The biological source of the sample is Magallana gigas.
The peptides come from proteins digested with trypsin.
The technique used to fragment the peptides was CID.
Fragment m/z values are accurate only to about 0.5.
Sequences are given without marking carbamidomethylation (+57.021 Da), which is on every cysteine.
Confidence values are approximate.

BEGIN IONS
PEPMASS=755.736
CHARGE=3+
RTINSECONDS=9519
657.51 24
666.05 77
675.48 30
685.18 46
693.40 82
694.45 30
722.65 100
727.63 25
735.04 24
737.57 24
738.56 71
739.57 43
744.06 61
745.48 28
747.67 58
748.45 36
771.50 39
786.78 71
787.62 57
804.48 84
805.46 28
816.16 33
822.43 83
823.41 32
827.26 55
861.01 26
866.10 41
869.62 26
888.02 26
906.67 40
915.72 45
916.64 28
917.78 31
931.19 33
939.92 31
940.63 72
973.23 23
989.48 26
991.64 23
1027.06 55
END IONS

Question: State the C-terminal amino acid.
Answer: Arginine (R).

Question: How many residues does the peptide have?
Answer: Residues: 21.

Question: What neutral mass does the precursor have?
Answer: M = (m/z − 1.00728) × 3 = 2264.186 Da.

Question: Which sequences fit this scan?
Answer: SSLVSALLGEMNKLEGTVNFR [firm, 99%]

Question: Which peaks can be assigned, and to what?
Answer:
b13²⁺ 666.05
y6 693.40
y6+i 694.45
b14²⁺ 722.65
b8 771.50
y14²⁺ 804.48
y7 822.43
y7+i 823.41
y15²⁺ 861.01
b17²⁺ 866.10
b18²⁺ 915.72
y17²⁺ 939.92
y18²⁺ 989.48

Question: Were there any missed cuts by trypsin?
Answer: Yes: after K13 (1 in all).